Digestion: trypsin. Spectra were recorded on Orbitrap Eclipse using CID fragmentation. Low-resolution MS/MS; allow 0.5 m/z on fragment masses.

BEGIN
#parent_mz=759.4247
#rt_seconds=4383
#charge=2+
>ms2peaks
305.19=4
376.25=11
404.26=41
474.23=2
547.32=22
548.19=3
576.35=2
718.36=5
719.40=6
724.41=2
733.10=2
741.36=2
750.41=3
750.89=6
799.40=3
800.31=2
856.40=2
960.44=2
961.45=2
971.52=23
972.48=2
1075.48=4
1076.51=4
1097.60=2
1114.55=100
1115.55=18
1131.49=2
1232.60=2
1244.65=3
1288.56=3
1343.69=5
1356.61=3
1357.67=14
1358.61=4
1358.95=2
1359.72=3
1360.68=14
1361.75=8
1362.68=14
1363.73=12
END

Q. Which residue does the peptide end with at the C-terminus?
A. That is arginine (R).

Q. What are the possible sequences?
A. (+304.21)-VPNQLDC(+57.02)LVR (very high)

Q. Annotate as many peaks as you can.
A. a1 376.25; b1 404.26; y4 547.32; y4 13C 548.19; parent-H2O 2+ 750.41; b6 971.52; b6 13C 972.48; y9-NH3 1097.60; y9 1114.55; y9 13C 1115.55; b7 1131.49; b8 1244.65; b9 1343.69